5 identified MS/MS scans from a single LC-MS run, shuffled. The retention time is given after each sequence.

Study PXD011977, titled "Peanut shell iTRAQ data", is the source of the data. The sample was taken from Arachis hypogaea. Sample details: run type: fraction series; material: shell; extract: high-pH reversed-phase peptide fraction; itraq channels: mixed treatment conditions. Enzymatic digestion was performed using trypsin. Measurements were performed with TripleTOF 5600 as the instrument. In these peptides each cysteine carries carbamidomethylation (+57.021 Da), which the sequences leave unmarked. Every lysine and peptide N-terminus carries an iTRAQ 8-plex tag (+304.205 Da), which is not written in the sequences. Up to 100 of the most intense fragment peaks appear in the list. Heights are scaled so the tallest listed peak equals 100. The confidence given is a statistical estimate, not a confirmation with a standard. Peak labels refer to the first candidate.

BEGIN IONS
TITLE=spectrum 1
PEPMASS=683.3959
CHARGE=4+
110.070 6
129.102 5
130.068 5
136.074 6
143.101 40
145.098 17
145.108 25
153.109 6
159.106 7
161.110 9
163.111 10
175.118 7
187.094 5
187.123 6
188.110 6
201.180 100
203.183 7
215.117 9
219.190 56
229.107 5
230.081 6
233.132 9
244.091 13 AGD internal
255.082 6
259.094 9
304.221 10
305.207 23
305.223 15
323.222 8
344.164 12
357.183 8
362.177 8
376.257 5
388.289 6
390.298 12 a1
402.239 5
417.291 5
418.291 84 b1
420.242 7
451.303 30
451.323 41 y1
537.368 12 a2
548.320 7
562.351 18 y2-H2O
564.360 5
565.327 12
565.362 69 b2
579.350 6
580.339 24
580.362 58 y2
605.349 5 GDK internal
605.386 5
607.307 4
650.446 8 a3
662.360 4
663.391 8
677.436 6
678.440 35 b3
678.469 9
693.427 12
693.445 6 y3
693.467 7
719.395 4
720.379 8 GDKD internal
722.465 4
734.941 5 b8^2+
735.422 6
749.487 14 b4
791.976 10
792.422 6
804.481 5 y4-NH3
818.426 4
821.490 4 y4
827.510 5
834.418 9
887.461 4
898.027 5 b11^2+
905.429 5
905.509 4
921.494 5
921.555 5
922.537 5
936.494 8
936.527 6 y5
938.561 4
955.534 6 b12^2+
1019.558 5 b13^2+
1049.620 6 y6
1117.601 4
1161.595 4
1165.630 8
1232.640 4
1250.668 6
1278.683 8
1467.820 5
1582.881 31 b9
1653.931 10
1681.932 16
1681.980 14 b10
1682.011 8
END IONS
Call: IFLAGDKDNVIDQIEK 0.99
Elution time: 35.2 minutes

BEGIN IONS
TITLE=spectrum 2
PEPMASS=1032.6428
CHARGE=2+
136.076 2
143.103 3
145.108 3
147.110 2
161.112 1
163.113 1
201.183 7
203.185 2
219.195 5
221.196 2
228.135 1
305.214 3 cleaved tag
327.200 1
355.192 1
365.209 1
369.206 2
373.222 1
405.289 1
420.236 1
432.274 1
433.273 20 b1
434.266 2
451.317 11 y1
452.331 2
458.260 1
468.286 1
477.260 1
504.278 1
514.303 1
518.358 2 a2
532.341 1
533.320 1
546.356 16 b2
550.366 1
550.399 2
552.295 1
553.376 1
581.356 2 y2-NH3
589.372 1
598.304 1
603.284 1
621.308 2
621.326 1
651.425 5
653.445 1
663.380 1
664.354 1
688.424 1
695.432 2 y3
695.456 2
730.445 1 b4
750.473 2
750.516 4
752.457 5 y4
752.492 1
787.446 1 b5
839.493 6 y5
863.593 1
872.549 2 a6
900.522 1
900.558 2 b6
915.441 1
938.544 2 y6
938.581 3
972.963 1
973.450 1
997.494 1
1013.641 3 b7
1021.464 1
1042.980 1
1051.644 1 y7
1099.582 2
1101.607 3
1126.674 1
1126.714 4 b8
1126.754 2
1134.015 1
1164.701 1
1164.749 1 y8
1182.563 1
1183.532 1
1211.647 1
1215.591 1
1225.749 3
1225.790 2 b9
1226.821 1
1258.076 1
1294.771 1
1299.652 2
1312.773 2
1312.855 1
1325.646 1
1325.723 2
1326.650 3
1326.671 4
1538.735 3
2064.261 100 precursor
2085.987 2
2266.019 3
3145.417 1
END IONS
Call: QLPSGLLLVSGPFK 0.99
Elution time: 44.0 minutes

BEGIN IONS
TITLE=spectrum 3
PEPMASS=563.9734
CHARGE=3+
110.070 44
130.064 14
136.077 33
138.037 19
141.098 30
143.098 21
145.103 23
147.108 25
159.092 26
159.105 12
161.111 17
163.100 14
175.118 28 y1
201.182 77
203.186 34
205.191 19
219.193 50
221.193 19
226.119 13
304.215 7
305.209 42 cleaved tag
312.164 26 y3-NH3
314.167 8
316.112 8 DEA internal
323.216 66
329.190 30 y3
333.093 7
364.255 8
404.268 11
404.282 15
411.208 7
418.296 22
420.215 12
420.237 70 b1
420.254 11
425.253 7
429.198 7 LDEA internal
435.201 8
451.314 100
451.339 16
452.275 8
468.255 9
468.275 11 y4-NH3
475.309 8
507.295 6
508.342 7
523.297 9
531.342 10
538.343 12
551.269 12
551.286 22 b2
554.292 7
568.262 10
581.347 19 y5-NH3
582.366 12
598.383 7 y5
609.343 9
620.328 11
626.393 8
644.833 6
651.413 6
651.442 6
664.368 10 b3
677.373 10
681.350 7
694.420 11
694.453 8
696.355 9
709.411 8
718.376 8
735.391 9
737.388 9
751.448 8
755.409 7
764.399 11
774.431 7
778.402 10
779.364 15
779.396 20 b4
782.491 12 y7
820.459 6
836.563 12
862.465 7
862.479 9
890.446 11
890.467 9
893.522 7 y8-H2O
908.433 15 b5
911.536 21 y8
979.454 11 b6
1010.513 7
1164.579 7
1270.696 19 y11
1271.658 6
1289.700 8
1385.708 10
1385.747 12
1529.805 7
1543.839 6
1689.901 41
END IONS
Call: DMLDEALLRPGR 0.99
Elution time: 23.6 minutes

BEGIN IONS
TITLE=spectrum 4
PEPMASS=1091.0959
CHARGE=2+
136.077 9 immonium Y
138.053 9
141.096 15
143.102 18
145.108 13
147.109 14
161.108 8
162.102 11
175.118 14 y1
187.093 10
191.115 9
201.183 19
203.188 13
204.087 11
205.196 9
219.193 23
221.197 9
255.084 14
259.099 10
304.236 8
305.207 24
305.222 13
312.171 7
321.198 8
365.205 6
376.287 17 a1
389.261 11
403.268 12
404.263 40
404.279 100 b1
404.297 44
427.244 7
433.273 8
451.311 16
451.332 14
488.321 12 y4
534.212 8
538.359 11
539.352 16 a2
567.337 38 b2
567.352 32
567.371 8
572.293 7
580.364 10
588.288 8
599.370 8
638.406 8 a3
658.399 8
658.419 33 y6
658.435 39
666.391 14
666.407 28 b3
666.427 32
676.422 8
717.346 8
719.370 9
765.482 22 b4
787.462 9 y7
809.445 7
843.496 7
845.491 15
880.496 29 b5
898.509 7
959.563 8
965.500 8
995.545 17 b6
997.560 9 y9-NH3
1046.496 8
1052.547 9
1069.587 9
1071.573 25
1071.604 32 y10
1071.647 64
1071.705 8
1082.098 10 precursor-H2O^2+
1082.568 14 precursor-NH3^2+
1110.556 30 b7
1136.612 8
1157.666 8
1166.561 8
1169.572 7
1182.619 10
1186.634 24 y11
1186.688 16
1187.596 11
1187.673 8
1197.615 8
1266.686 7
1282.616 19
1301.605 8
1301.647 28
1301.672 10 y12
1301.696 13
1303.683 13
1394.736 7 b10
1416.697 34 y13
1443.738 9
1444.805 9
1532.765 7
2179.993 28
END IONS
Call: VYVVDDDGNLEGLVTLR 0.99
Elution time: 44.9 minutes

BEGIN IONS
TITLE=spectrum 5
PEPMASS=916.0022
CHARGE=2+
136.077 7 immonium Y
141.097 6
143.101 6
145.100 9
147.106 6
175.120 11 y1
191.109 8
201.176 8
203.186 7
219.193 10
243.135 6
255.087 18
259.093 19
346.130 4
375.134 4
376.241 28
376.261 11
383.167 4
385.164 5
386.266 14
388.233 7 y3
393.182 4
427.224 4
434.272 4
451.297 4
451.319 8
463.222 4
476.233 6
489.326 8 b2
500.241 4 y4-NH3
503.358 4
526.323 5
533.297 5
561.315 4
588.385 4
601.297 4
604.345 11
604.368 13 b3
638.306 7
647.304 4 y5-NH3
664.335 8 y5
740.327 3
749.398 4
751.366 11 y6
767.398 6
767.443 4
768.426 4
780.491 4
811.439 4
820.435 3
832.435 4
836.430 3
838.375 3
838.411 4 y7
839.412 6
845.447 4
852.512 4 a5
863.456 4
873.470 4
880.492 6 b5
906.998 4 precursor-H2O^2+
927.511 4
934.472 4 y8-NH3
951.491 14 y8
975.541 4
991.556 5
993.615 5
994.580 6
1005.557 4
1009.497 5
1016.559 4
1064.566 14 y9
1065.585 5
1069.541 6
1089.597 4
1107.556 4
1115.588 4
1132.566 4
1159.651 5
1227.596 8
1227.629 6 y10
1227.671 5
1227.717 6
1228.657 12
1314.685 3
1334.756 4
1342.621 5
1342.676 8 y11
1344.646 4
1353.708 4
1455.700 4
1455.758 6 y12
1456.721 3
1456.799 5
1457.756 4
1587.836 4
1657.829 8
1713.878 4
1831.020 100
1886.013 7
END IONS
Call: AIDYLLSSFENVR 0.99
Elution time: 59.6 minutes